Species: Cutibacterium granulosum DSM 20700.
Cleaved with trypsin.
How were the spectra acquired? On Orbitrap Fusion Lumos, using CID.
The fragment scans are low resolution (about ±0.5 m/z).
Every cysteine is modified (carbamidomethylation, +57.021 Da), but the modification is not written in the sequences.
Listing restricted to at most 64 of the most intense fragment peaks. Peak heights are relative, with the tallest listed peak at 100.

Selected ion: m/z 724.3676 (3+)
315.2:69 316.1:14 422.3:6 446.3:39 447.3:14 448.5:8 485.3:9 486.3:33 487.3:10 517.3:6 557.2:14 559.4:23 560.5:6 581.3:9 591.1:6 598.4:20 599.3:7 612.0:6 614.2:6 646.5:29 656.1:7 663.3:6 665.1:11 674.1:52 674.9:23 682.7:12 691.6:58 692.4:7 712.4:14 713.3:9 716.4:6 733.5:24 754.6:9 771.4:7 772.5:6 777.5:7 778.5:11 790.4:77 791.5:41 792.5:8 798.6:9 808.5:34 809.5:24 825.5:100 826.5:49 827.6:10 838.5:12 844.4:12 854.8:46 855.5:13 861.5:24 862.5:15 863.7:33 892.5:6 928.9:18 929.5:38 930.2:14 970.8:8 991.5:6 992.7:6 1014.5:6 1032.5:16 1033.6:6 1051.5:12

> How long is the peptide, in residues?
Peptide length = 21 residues.

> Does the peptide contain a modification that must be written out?
No, there is none to report.

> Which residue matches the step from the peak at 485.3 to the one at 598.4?
Observed 113.1, residue mass 113.1, matched to leucine or isoleucine (L/I).

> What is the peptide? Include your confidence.
AGLNEINLPEMQAGSSIMPAK
ID confidence: near certain, 99%
Close rivals: n/a

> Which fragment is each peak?
315.2 -> y3; 446.3 -> y4; 559.4 -> y5; 646.5 -> y6; 733.5 -> y7; 790.4 -> y8; 861.5 -> y9; 674.1 -> y13++; 485.3 -> b5; 598.4 -> b6; 712.4 -> b7; 825.5 -> b8; 656.1 -> b12++; 691.6 -> b13++; 863.7 -> b17++; 928.9 -> b18++; 716.4 -> y7-NH3; 778.5 -> y15-H2O++; 581.3 -> b6-NH3; 517.3 -> b10-H2O++; 754.6 -> b15-H2O++; 854.8 -> b17-H2O++; 844.4 -> y16++ or y9-NH3; 447.3 -> y4 isotope; 560.5 -> y5 isotope; 599.3 -> b6 isotope; 791.5 -> y8 isotope; 826.5 -> b8 isotope; 862.5 -> y9 isotope

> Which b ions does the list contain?
b5, b6, b7, b8, b12, b13, b17 and b18.

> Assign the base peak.
Assignment for m/z 825.5: b8, i.e. the first 8 residues (AGLNEINL), charge 1+.

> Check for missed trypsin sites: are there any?
None present.